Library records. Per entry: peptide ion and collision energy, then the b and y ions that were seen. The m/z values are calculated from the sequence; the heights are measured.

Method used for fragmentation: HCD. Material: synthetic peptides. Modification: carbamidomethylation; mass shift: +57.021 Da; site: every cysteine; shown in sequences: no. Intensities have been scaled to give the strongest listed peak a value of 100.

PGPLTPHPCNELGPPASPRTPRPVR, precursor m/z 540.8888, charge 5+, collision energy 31
    155.081|73 [b2]
    175.119|14 [y1]
    252.134|5 [b3]
    350.692|9 [b7^2]
    365.218|6 [b4]
    371.240|3 [y3]
    444.262|42 [y12^3]
    463.269|45 [y13^3]
    466.266|8 [b5]
    489.801|4 [y8^2]
    533.317|4 [y9^2]
    543.978|11 [y15^3]
    563.319|4 [b6]
    581.992|26 [y16^3]
    600.777|10 [b11^2]
    617.362|37 [y11^2]
    635.336|29 [y17^3]
    659.332|5 [b19^3]
    667.686|100 [y18^3]
    694.399|51 [y13^2]
    700.378|21 [b7]
    713.373|23 [y19^3]
    745.724|48 [y20^3]
    750.942|21 [y14^2]
    779.406|19 [y21^3]
    817.101|21 [y22^3]
    872.484|5 [y16^2]
    1001.026|20 [y18^2]

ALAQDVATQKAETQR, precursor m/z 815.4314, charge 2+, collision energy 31
    175.119|11 [y1]
    185.128|35 [b2]
    256.166|15 [b3]
    303.178|6 [y2]
    384.224|7 [b4]
    404.225|19 [y3]
    499.251|16 [b5]
    516.775|6 [y9^2]
    533.268|17 [y4]
    566.309|19 [y10^2]
    598.320|9 [b6]
    604.305|38 [y5]
    623.823|12 [y11^2]
    669.357|6 [b7]
    687.852|35 [y12^2]
    723.371|77 [y13^2]
    732.400|30 [y6]
    779.913|16 [y14^2]
    860.458|24 [y7]
    961.506|57 [y8]
    1032.543|100 [y9]
    1097.595|5 [b11]
    1131.612|36 [y10]
    1226.638|10 [b12]
    1246.639|54 [y11]
    1374.697|17 [y12]
    1445.734|12 [y13]

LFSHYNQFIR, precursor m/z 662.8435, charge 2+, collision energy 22
    175.119|8 [y1]
    261.160|9 [b2]
    485.251|10 [b4]
    489.251|32 [y7^2]
    532.767|100 [y8^2]
    563.330|3 [y4]
    606.301|22 [y9^2]
    648.314|9 [b5]
    677.373|16 [y5]
    840.436|25 [y6]
    977.495|10 [y7]
    1064.527|23 [y8]

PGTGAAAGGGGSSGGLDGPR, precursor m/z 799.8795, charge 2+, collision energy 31
    155.081|22 [b2]
    175.119|8 [y1]
    256.129|23 [b3]
    272.172|4 [y2]
    313.151|16 [b4]
    329.193|90 [y3]
    384.188|30 [b5]
    444.220|5 [y4]
    455.225|24 [b6]
    526.262|20 [b7]
    572.771|8 [y14^2]
    614.326|7 [y6]
    671.347|6 [y7]
    758.379|11 [y8]
    845.411|7 [y9]
    902.433|11 [y10]
    928.412|6 [b13]
    959.454|20 [y11]
    1016.476|46 [y12]
    1073.497|100 [y13]
    1144.534|68 [y14]
    1215.571|39 [y15]
    1270.566|20 [b17]
    1286.608|6 [y16]
    1343.630|9 [y17]
    1501.699|5 [y19]

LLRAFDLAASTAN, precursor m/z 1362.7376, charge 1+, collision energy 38
    227.175|17 [b2]
    383.277|21 [b3]
    534.252|5 [y6]
    716.409|100 [b6]
    829.493|6 [b7]

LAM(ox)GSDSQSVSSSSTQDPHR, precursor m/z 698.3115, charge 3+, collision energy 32
    175.119|13 [y1]
    185.128|27 [b2]
    205.119|7 [y3^2]
    312.178|4 [y2]
    332.164|17 [b3]
    377.186|2 [y6^2]
    389.185|3 [b4]
    409.231|100 [y3]
    464.218|10 [y8^2]
    476.217|3 [b5]
    507.734|12 [y9^2]
    524.258|20 [y4]
    551.250|28 [y10^2]
    591.244|8 [b6]
    600.784|3 [y11^2]
    644.300|9 [y12^2]
    652.316|18 [y5]
    751.845|8 [y14^2]
    753.364|27 [y6]
    806.335|8 [b8]
    809.359|7 [y15^2]
    840.396|43 [y7]
    852.875|10 [y16^2]
    881.385|37 [y17^2]
    893.367|17 [b9]
    927.428|41 [y8]
    954.903|15 [y18^2]
    990.422|9 [y19^2]
    1014.460|45 [y9]
    1101.492|85 [y10]
    1200.560|7 [y11]
    1287.592|12 [y12]

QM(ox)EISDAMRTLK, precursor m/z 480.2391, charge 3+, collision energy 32
    147.113|51 [y1]
    259.176|1 [y4^2]
    260.197|9 [y2]
    276.101|5 [b2]
    324.697|4 [y5^2]
    360.215|59 [y6^2]
    405.144|2 [b3]
    417.729|15 [y7^2]
    461.245|100 [y8^2]
    517.346|12 [y4]
    517.787|33 [y9^2]
    518.228|1 [b4]
    582.308|46 [y10^2]
    590.260|2 [b10^2]
    605.260|1 [b5]
    646.802|7 [b11^2]
    648.386|22 [y5]
    655.826|4 [y11^2]
    719.423|26 [y6]
    834.450|18 [y7]
    921.482|39 [y8]
    1034.566|2 [y9]

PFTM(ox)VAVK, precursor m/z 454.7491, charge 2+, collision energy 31
    147.113|100 [y1]
    245.128|36 [b2]
    246.181|23 [y2]
    317.218|14 [y3]
    346.176|8 [b3]
    416.287|13 [y4]
    493.212|14 [b4]
    563.322|11 [y5]
    592.280|22 [b5]
    663.317|25 [b6]
    664.370|81 [y6]
    811.438|70 [y7]

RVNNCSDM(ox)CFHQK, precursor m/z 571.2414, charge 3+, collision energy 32
    147.113|26 [y1]
    242.635|24 [b4^2]
    256.177|17 [b2]
    275.171|66 [y2]
    370.220|54 [b3]
    412.230|52 [y3]
    433.686|49 [y6^2]
    484.263|93 [b4]
    559.299|24 [y4]
    644.293|54 [b5]
    719.329|54 [y5]
    731.325|16 [b6]
    846.352|100 [b7]
    866.365|16 [y6]
    981.392|23 [y7]
    1068.424|23 [y8]

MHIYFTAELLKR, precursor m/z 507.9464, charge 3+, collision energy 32
    175.119|27 [y1]
    208.653|3 [y3^2]
    265.195|15 [y4^2]
    269.107|100 [b2]
    303.214|22 [y2]
    329.716|6 [y5^2]
    346.665|1 [b5^2]
    365.235|12 [y6^2]
    382.191|42 [b3]
    397.189|3 [b6^2]
    415.758|13 [y7^2]
    416.298|47 [y3]
    432.707|1 [b7^2]
    489.293|21 [y8^2]
    497.229|1 [b8^2]
    529.382|57 [y4]
    545.254|20 [b4]
    570.824|27 [y9^2]
    627.366|22 [y10^2]
    658.425|54 [y5]
    692.323|17 [b5]
    695.896|10 [y11^2]
    729.462|45 [y6]
    793.370|9 [b6]
    830.509|40 [y7]
    864.407|7 [b7]
    977.578|29 [y8]
    993.450|7 [b8]
    1106.534|1 [b9]
    1140.641|14 [y9]
    1253.725|1 [y10]

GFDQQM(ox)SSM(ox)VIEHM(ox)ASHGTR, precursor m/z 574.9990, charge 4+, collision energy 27
    175.119|9 [y1]
    205.097|88 [b2]
    320.124|41 [b3]
    333.188|17 [y3]
    385.517|9 [y10^3]
    448.183|12 [b4]
    456.709|41 [y8^2]
    467.552|21 [y12^3]
    496.562|41 [y13^3]
    521.230|47 [y9^2]
    525.573|67 [y14^3]
    574.585|100 [y15^3]
    576.241|24 [b5]
    577.772|98 [y10^2]
    617.271|77 [y16^3]
    627.306|63 [y11^2]
    628.316|38 [y6]
    659.957|33 [y17^3]
    698.300|90 [y18^3]
    700.824|48 [y12^2]
    744.340|33 [y13^2]
    787.856|54 [y14^2]
    861.374|46 [y15^2]
    925.403|27 [y16^2]